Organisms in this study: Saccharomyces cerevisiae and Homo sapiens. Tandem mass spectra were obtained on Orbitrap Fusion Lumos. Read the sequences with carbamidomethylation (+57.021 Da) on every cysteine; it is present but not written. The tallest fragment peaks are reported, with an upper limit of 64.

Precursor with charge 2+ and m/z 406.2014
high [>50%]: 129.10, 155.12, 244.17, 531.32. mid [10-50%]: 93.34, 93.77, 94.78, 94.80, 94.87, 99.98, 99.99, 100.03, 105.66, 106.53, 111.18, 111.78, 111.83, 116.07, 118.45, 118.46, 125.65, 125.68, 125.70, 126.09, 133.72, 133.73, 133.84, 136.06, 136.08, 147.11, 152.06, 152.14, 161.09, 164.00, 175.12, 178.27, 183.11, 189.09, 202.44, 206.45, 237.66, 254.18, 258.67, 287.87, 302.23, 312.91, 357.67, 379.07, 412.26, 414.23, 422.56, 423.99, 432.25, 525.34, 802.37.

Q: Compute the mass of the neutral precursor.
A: The expression (m/z − 1.00728) × 2 evaluates to 810.388 Da.

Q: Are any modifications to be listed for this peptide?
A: Yes; phosphorylation on S1.

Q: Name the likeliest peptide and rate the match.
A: S(+79.97)ITVSPK
P(correct): 0.95
Other candidates: none

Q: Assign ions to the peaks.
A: 129.10 is y1-H2O | 147.11 is y1 | 183.11 is b2-H3PO4 | 244.17 is y2 | 412.26 is y4-H2O | 531.32 is y5

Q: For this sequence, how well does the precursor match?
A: Since the calculated m/z is 406.2017, the error works out to -0.7 ppm.